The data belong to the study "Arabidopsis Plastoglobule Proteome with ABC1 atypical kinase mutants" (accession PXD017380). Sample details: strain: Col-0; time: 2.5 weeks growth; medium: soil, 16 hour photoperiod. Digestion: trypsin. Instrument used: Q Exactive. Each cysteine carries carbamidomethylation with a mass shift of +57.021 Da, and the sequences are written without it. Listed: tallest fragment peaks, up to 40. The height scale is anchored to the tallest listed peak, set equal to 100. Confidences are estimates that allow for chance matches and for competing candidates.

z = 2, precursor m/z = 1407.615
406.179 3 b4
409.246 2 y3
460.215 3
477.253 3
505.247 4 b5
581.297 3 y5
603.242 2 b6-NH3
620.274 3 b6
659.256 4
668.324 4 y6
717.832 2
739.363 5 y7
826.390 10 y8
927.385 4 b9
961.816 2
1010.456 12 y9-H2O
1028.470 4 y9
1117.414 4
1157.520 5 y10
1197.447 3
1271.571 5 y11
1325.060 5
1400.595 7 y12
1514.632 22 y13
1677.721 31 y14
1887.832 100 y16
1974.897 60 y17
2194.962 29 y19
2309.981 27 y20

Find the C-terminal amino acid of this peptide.
That is lysine (K).

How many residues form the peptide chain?
It contains 25 residues.

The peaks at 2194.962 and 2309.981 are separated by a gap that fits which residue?
The two peaks differ by 115.019; this matches aspartate (D), residue mass 115.027.

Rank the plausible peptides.
YGANVDGYSPIYNENEW[Oxidation]SASGDVYK 90%

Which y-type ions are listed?
y3, y5, y6, y7, y8, y9, y10, y11, y12, y13, y14, y16, y17, y19 and y20.

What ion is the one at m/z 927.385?
mz=927.385; ion=b9; description=the first 9 residues (YGANVDGYS), charge 1+